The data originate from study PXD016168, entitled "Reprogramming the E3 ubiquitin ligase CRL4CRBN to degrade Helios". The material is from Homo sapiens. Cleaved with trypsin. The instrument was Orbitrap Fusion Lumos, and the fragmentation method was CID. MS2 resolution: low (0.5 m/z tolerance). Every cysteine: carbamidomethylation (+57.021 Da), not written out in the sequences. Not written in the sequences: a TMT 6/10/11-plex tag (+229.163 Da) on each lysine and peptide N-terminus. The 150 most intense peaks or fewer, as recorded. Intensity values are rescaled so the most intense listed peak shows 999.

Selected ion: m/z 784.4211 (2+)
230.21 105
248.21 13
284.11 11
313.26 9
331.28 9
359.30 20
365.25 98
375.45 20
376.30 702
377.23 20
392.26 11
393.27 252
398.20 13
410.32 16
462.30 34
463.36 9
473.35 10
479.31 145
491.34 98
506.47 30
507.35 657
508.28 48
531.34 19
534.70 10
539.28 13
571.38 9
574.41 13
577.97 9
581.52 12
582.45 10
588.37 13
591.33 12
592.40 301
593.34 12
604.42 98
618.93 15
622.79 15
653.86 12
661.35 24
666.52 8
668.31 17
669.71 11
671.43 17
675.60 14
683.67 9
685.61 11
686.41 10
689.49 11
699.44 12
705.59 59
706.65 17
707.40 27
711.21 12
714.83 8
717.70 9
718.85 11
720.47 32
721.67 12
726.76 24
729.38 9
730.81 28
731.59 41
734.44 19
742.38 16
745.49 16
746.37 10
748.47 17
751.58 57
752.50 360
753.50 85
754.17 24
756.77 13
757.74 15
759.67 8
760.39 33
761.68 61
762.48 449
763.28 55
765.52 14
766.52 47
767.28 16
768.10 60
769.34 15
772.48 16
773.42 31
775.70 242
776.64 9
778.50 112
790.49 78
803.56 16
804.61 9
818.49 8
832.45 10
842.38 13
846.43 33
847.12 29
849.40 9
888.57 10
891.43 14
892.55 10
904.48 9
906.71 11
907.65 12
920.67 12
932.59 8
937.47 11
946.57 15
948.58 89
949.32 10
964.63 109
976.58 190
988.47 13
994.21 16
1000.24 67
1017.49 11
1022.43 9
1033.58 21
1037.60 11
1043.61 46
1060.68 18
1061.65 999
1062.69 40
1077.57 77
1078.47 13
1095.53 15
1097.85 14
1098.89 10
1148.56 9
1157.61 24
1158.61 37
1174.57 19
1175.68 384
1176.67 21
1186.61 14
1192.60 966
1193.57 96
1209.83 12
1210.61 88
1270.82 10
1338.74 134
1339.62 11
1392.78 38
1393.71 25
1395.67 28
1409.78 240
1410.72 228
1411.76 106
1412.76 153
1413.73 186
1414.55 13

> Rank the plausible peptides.
YNPWWTDK
P(correct): 99%
Alternatives: none in contention

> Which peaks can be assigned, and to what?
1061.65 y6, 1192.60 b7, 376.30 y1, 507.35 b2, 762.48 a4, 1175.68 y7, 592.40 y3, 393.27 b1, 775.70 parent-H2O²⁺, 976.58 b5, 479.31 a2, 778.50 y4, 964.63 y5, 491.34 y2, 365.25 a1, 604.42 b3, 1193.57 b7 M+1, 948.58 a5, 790.49 b4, 1077.57 b6, 508.28 b2 M+1, 1043.61 y6-H2O, 1062.69 y6 M+1, 1158.61 y7-NH3, 760.39 y4-H2O, 773.42 b4-NH3, 1157.61 y7-H2O, 1176.67 y7 M+1, 359.30 y1-NH3, 377.23 y1 M+1, 1078.47 b6 M+1, 593.34 y3 M+1

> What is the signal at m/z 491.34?
The peak at m/z 491.34 is the ion y2, which here means the last 2 residues (DK), charge 1+.

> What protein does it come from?
Protein SHQ1 homolog (SHQ1, Q6PI26), residues 215 to 222.

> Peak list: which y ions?
y1, y2, y3, y4, y5, y6 and y7.

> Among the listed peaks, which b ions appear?
b1, b2, b3, b4, b5, b6 and b7.